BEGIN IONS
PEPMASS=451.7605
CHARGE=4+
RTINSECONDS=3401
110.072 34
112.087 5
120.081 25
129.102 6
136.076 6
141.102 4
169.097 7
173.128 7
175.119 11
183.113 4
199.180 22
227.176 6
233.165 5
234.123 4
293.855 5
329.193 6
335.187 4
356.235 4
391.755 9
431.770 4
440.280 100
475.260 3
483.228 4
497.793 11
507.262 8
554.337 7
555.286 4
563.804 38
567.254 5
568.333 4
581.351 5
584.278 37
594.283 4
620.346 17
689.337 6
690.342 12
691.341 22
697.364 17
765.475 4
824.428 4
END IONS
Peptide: TNRPDIIDPAILRPGR, probability 80%; TNRPDLIDPALLRPGR, probability 20%
Observed mass: 1803.013 Da
Peak labels, assuming the first:
- immonium R-NH3, 112.087
- internal PA-CO, 141.102
- internal PA, 169.097
- y1, 175.119
- internal II-CO, 199.180
- internal II, 227.176
- y8³⁺, 293.855
- y3, 329.193
- y6²⁺, 356.235
- y7²⁺, 391.755
- y8-NH3²⁺, 431.770
- y8²⁺, 440.280
- internal NRPD, 483.228
- y9²⁺, 497.793
- y10²⁺, 554.337
- b5-NH3, 567.254
- y15³⁺, 568.333
- y5-NH3, 581.351
- b5, 584.278
- b6, 697.364
- y7-NH3, 765.475

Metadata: This one is from Drosophila melanogaster. Proteolysis was carried out with trypsin. Spectra were acquired by HCD fragmentation; the instrument was Q Exactive.